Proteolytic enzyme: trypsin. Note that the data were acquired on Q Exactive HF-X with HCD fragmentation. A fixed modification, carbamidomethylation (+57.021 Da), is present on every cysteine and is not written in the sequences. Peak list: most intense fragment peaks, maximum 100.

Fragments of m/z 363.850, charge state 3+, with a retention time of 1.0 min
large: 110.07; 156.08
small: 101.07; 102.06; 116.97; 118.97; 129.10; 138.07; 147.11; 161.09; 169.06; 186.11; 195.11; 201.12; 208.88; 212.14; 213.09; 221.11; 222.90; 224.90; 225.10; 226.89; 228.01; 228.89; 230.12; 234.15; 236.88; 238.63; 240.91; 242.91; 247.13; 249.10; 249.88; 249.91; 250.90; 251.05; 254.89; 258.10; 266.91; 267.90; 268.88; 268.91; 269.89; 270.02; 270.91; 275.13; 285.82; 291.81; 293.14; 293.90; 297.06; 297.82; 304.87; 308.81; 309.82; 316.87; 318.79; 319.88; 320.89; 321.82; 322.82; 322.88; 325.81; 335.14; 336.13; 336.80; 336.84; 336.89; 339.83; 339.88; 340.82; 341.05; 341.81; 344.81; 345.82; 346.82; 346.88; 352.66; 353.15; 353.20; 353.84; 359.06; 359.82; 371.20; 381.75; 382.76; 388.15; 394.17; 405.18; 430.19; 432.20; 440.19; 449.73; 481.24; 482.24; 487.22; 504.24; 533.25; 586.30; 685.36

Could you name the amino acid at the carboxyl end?
Lysine, i.e. K.

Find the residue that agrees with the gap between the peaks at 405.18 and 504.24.
The step is 99.06; valine (V) has residue mass 99.07 and matches it.

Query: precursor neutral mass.
Neutral mass: 1088.528 Da; formula: (m/z − 1.00728) × 3.

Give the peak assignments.
101.07 -> imm Q; 102.06 -> imm E; 110.07 -> imm H; 129.10 -> y1-H2O; 147.11 -> y1; 186.11 -> y3 2+; 212.14 -> b2-CH4SO; 234.15 -> y2; 353.15 -> internal-SQH; 353.20 -> y3-H2O; 371.20 -> y3; 388.15 -> b3-NH3; 405.18 -> b3; 440.19 -> internal-SQHS; 481.24 -> y4-H2O; 482.24 -> y4-NH3; 487.22 -> b4-NH3; 504.24 -> b4; 586.30 -> y5; 685.36 -> y6

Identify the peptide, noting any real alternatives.
KM[Oxidation]EVSQHSK
How sure: almost certain, 98%
Other possibilities: -

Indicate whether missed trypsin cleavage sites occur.
1 left uncut: after K1.